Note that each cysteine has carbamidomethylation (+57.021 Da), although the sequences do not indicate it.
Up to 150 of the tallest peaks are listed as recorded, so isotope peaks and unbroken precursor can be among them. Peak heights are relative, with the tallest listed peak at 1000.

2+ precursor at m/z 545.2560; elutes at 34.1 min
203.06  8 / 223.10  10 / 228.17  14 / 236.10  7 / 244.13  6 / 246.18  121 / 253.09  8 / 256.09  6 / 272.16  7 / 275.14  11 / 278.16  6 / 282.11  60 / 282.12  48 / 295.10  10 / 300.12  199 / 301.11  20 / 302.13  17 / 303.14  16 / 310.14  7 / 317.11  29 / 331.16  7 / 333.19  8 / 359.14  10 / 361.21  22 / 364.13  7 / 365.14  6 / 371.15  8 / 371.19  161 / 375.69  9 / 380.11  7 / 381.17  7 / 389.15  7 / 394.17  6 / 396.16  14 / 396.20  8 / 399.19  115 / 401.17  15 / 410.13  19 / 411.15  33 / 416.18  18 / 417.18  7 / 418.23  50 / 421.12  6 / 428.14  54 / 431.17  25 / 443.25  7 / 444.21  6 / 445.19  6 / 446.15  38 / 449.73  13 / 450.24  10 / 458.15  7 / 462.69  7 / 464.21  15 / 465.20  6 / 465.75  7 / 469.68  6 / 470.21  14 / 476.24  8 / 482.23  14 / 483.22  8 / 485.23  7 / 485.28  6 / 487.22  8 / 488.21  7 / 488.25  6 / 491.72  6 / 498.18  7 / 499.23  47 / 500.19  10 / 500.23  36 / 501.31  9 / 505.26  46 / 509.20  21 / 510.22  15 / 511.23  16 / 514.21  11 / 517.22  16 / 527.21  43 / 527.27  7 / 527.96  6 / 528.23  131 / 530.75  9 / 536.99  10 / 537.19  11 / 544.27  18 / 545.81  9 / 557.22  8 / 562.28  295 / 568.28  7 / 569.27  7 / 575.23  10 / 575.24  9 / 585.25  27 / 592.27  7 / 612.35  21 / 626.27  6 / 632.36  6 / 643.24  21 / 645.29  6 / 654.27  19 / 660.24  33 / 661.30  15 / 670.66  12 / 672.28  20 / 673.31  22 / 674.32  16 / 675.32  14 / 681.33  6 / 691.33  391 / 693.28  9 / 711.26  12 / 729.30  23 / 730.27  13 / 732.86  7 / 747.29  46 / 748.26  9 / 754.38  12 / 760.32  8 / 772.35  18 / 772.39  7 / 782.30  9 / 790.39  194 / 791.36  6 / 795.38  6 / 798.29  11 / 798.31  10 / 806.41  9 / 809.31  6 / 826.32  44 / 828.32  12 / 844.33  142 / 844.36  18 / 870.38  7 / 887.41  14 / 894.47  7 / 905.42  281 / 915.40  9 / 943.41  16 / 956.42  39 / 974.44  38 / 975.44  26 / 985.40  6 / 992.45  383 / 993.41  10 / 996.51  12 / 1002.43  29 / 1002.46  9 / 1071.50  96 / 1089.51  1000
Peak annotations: y2 at 246.18 | y3 at 361.21 | y4 at 418.23 | y5 at 505.26 | y6 at 562.28 | y7 at 691.33 | y8 at 790.39 | y9 at 905.42 | y10 at 992.45 | b3 at 300.12 | b4 at 399.19 | b5 at 528.23 | b6 at 585.25 | b7 at 672.28 | b8 at 729.30 | b9 at 844.33 | b10 at 943.41 | y5-H2O++ at 244.13 | y7-H2O at 673.31 | y8-H2O at 772.39 | y9-H2O at 887.41 | y9-H2O++ at 444.21 | y10-H2O at 974.44 | y10-NH3++ at 488.21 | b3-H2O at 282.11 | b5-H2O at 510.22 | b7-H2O at 654.27 | b9-H2O at 826.32 | a4 at 371.19 | a5 at 500.23 | a10 at 915.40 | p at 1089.51 | SDV internal at 302.13 | GSGD internal at 317.11 | DVEG internal at 401.17 | SDVE internal at 431.17 | y10-H2O isotope at 975.44
First choice: PSDVEGSGDVK - 99%
Modified residues: none
Chemical formula: C44H72N12O20
Calculated mass: 1088.4986 Da
Precursor mass error: -1.0 ppm
Intensity explained: 73%
Cleavages seen: 10 of 10
Protein match: 2-oxoglutarate dehydrogenase E1 component (sucA, A0A0H3C4B5)
Position in protein: 322-332
Observed mass: 1088.497 Da
Termini: one end was not made by the enzyme
Stretches of unproven order: none

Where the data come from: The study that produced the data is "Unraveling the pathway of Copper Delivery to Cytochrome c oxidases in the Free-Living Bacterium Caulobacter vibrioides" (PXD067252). The sample originates from Caulobacter vibrioides NA1000. Recorded for this sample: strain: NA1000; material: whole cells. Proteolytic enzyme: trypsin. Recorded on timsTOF Pro.